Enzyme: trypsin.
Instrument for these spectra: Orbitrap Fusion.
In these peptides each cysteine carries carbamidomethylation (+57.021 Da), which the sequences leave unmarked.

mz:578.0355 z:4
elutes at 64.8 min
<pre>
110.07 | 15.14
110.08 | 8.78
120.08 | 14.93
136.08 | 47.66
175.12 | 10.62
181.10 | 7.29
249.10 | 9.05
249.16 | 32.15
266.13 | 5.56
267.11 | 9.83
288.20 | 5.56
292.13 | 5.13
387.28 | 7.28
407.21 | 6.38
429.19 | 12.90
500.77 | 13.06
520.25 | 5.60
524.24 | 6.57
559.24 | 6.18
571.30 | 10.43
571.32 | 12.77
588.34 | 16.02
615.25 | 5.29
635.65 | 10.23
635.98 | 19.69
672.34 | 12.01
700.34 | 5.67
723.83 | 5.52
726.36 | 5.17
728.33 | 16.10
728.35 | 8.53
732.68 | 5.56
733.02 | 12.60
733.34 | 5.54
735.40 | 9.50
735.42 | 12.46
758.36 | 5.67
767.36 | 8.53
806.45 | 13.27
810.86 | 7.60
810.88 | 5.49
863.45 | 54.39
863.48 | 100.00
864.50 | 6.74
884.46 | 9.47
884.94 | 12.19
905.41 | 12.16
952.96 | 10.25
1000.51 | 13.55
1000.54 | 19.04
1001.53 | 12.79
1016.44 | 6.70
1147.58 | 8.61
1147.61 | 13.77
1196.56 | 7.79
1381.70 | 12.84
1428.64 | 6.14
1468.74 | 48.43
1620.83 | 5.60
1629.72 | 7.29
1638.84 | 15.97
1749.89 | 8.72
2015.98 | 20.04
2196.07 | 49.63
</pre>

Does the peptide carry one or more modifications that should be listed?
No, there is none to report.

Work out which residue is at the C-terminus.
Arginine, R.

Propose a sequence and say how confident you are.
IYQHEGISSFFHGAFSNVLR
Match probability: 0.99

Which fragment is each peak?
imm(H) 110.07
imm(F) 120.08
imm(Y) 136.08
y1 175.12
internal-HE-H2O 249.10
a2 249.16
internal-QH 266.13
internal-HE 267.11
y3 387.28
internal-YQH 429.19
y9^2+ 500.77
y5-NH3 571.32
y5 588.34
y17^3+ 635.65
y17^3+ M+1 635.98
b12^2+ 723.83
y13-NH3^2+ 726.36
b6 728.33
y19^3+ 732.68
y6 735.42
y7 806.45
y8 863.48
y16^2+ 884.46
y17^2+ 952.96
y9 1000.54
y10 1147.61
y12 1381.70
y13 1468.74
y15-H2O 1620.83
y15 1638.84
y16-H2O 1749.89
y18-NH3 2015.98
y19 2196.07

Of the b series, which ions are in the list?
b6 and b12.

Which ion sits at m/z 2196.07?
Identity of m/z 2196.07: y19 - the last 19 residues (YQHEGISSFFHGAFSNVLR), charge 1+.